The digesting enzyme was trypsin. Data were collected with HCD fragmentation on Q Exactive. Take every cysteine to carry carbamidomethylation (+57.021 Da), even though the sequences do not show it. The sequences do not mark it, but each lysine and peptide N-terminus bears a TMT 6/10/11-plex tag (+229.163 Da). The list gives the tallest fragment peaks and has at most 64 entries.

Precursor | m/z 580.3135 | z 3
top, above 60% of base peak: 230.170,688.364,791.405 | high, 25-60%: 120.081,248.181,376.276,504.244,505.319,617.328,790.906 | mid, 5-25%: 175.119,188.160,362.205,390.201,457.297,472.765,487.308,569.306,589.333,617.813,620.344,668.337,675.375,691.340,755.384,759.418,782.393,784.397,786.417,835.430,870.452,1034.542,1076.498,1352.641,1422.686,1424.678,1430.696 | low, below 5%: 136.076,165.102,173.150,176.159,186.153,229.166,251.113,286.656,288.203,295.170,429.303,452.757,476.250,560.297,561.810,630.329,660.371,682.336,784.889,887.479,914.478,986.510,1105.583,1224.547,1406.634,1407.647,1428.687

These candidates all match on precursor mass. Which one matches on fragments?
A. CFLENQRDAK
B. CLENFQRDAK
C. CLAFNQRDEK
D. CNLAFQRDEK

Answer: D
b and y ions with a match: 4 for A, 4 for B, 10 for C and 14 for D.

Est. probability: 99%
Annotated peaks:
120.081 imm(F)
230.170 tag ion
362.205 a1
376.276 y1
390.201 b1
452.757 y5 2+
476.250 a2
487.308 y2-H2O
504.244 b2
505.319 y2
560.297 b7 2+
561.810 y7 2+
589.333 a3
617.328 b3
617.813 b8 2+
620.344 y3
660.371 a4
675.375 y9 2+
682.336 b9 2+
688.364 b4
759.418 y4-NH3
835.430 b5
887.479 y5-NH3
1034.542 y6-NH3
1105.583 y7-NH3